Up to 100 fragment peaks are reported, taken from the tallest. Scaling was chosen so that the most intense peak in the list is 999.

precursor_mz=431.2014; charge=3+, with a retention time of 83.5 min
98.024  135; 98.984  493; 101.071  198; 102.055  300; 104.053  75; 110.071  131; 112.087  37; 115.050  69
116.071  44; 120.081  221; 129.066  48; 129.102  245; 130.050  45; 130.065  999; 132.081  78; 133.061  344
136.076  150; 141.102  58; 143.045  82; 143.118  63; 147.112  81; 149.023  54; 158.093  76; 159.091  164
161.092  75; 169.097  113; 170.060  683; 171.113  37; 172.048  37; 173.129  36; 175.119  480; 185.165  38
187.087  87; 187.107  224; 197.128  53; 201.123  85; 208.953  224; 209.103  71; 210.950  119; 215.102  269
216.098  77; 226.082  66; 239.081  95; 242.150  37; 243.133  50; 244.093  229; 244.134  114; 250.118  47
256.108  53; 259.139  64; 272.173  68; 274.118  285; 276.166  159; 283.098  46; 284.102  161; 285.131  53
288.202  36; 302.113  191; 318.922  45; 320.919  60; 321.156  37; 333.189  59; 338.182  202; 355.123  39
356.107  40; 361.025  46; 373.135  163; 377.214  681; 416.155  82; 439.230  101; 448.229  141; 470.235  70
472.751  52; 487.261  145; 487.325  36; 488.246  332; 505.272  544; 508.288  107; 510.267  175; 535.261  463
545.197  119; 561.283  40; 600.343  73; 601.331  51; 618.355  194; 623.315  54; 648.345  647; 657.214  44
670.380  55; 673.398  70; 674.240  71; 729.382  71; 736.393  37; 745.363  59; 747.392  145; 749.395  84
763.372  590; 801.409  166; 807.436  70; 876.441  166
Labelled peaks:
Imm-Q	101.07
Imm-E	102.06
Imm-R-NH3	112.09
y1-NH3	158.09
Imm-W	159.09
y1	175.12
y4-H2O 2+	244.13
y2-NH3	259.14
a2	274.12
y2	276.17
b2-H2O	284.10
b2	302.11
int(NEE-H2O)	355.12
int(NEE)	373.14
y3	377.21
b3	416.16
y4-H2O	487.26
y4-NH3	488.25
y4	505.27
b4	545.20
y5-H2O	600.34
y5-NH3	601.33
y5	618.36
b5-NH3	657.21
b5	674.24
y6-H2O	729.38
y6	747.39
y7	876.44
Peptide: DWNEELQTTR (99%)
Molecular formula: C54H82N16O21
Mass error: -1.3 ppm
Share of listed intensity explained: 34%
Bonds covered: 8 of 9
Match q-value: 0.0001
Measured neutral mass: 1290.582 Da
Order not shown by the fragments: D1-W2

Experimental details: The study covers Homo sapiens and Mus musculus. Enzyme: trypsin. Spectra from Q Exactive.